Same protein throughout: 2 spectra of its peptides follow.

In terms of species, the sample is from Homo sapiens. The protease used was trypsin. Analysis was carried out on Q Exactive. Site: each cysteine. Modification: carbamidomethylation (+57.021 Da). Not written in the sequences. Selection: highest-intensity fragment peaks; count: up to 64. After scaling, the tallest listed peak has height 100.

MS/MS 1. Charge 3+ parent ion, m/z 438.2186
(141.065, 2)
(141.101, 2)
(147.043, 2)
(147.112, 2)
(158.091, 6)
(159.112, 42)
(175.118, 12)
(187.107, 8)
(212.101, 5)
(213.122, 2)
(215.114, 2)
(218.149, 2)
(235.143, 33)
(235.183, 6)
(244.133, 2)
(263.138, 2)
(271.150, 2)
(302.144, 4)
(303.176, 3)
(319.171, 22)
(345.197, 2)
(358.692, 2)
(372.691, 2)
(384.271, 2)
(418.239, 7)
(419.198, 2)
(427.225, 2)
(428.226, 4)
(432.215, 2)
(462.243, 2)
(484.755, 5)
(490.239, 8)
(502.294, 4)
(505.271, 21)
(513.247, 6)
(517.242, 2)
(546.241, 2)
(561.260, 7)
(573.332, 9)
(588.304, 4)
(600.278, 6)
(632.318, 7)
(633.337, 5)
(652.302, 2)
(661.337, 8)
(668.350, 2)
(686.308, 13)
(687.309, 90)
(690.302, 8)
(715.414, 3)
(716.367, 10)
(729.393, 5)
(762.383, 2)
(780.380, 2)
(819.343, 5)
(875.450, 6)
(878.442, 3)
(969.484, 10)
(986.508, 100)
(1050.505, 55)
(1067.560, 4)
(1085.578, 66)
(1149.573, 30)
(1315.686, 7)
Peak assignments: 175.118 (y1); 319.171 (y3); 418.239 (y4); 505.271 (y5); 652.302 (y6); 1050.505 (y10); 1149.573 (y11); 263.138 (b2); 661.337 (b6); 158.091 (y1-NH3); 215.114 (y2-NH3); 302.144 (y3-NH3); 244.133 (y5-H2O++); 588.304 (y6-CH4SO); 716.367 (y8-CH4SO); 986.508 (y10-CH4SO); 517.242 (y10-NH3++); 1085.578 (y11-CH4SO); 235.143 (a2); 432.215 (prec-H2O+++)
ID: YVNRGAM[Oxidation]SVSGR
Estimated probability: 0.99

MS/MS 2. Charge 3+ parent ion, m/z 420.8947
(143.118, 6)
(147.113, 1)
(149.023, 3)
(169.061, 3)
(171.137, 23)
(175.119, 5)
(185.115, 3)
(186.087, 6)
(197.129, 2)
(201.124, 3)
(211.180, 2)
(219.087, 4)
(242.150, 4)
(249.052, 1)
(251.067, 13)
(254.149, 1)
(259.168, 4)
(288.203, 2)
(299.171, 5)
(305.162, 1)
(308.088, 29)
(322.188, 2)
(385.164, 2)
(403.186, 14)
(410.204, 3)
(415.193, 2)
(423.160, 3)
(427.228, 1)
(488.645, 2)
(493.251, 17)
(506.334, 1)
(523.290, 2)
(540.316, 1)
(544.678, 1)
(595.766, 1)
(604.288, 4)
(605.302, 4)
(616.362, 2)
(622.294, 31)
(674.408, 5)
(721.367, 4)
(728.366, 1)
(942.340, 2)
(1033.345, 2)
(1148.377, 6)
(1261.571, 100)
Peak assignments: 175.119 (y1); 322.188 (y2); 493.251 (y4); 622.294 (y5); 721.367 (y6); 186.087 (b2); 299.171 (b3); 427.228 (b4); 540.316 (b5); 305.162 (y2-NH3); 604.288 (y5-H2O); 169.061 (b2-NH3); 410.204 (b4-NH3); 523.290 (b5-NH3)
ID: GQLQLVEGNFR
Estimated probability: 0.99

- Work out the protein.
  Laminin subunit alpha-5 (LAMA5, O15230).